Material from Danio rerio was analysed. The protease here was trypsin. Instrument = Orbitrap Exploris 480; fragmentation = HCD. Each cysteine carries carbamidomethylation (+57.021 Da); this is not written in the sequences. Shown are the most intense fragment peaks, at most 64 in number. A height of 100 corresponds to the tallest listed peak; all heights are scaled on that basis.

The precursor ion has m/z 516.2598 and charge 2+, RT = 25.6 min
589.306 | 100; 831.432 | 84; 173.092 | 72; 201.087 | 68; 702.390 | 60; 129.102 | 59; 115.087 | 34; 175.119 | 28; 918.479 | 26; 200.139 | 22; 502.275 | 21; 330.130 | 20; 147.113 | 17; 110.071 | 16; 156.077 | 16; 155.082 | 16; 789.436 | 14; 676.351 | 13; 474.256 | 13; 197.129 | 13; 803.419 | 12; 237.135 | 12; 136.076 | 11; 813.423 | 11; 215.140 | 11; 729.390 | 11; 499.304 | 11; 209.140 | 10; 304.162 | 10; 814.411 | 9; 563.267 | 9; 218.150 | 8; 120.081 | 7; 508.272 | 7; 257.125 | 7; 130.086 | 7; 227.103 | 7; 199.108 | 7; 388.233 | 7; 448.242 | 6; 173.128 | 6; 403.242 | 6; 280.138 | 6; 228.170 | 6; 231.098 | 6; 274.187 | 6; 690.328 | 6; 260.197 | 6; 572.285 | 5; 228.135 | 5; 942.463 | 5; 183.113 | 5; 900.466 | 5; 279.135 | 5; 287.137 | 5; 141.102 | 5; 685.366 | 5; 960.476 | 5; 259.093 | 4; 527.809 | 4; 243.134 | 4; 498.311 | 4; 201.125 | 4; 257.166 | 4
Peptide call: AEELSNNVR
Certainty: very high
Modified residues: none | Calculated mass: 1030.5043 Da | Protein match: 2-hydroxyacyl-CoA lyase 1 (hacl1, Q6NYI5) | Protein positions: 298-306 | Protein's organism: Danio rerio | Specificity: one end was not made by the enzyme | Order not shown by the fragments: none
Identified fragments: y5 (589.306) | y7 (831.432) | a2 (173.092) | b2 (201.087) | y6 (702.390) | y1 (175.119) | y4 (502.275) | b3 (330.130) | y7-H2O (813.423) | internal EL-CO (215.140) | y7-NH3 (814.411) | y3 (388.233) | internal LS-CO (173.128) | internal EE-CO (231.098) | y2 (274.187) | y5-NH3 (572.285) | y8-H2O (942.463) | internal LS-H2O (183.113) | y6-NH3 (685.366) | y8 (960.476) | internal EE (259.093) | internal EL (243.134) | internal LS (201.125)